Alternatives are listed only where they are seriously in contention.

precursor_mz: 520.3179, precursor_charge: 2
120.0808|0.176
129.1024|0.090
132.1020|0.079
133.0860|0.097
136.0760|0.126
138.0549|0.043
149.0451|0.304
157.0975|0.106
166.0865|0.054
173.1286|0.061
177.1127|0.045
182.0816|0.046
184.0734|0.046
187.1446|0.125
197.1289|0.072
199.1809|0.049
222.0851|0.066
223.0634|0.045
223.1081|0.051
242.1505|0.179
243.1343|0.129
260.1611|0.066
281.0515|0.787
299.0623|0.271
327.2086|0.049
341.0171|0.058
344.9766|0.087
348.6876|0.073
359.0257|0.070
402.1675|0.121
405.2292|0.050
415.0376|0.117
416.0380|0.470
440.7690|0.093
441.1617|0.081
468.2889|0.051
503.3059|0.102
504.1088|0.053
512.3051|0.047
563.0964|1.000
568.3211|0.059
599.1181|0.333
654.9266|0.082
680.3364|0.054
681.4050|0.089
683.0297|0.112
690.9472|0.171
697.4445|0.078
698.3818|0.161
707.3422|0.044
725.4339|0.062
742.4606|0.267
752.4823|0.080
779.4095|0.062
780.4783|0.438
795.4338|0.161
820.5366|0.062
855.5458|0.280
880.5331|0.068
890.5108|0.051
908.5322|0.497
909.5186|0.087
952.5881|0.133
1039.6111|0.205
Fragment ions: {"y1": 132.1020, "a2": 157.0975, "y2-H2O": 242.1505, "y2-NH3": 243.1343, "y2": 260.1611, "y8-NH3++": 468.2889, "b5": 568.3211, "b6": 681.4050, "y6-NH3": 725.4339, "y6": 742.4606, "a7": 752.4823, "b7": 780.4783, "y7": 855.5458, "a8": 880.5331, "b8": 908.5322, "y8": 952.5881}
Leading candidate: SPINRIVQI - 0.99
Modified residues: none
Formula: C46H82N14O13
Intensity explained: 28%
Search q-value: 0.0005
Source protein: SAFB-like transcription modulator (SLTM, Q9NWH9)
Position in protein: 1002-1010
Taxon: Homo sapiens

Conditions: Source species: Homo sapiens. Recorded for this sample: material: primary tumor tissue (colon); clinical group: gastrointestinal stromal tumor; extract: HLA class I peptides (W6/32 immunoprecipitation). These are peptides measured without any protease digest. The measurements were made on Orbitrap Ascend.